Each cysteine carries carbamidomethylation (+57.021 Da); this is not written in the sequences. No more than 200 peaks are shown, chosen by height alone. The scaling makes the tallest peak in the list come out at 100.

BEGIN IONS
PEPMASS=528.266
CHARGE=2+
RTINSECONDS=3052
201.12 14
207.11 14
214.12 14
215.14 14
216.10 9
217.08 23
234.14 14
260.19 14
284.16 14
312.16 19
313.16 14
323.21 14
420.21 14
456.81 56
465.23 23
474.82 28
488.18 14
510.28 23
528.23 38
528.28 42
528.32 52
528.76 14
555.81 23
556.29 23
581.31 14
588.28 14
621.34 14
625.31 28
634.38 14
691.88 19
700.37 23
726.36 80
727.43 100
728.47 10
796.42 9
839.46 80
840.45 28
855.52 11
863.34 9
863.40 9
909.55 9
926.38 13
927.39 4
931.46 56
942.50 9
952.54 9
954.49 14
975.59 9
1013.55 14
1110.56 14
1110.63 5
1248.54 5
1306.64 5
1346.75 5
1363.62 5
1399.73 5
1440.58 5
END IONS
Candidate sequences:
1) TDLTDYLSK (confidence 0.99)
Chemical formula: C46H74N10O18
Monoisotopic mass: 1054.5183 Da
Explained intensity: 23%
Bonds covered: 5 of 8
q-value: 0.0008
Neutral mass: 1054.517 Da
Order not shown by the fragments: D5-L7, S8-K9
Matched peaks: y2 234.14, y5 625.31, y5++ 313.16, y6 726.36, y7 839.46, y8 954.49, b2 217.08, b3-H2O 312.16

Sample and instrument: The sample analysed here came from Oncorhynchus mykiss. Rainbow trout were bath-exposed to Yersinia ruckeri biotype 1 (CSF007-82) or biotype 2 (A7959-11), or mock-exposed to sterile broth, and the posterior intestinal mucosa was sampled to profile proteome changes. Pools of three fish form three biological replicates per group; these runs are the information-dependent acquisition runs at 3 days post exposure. The sample: material: posterior intestinal mucosa; treatment: mock exposure (sterile tryptic soya broth); time: 3 days post exposure; extract: FASP tryptic digest. Peptides were generated by digestion with trypsin. The instrument in this experiment was TripleTOF 5600.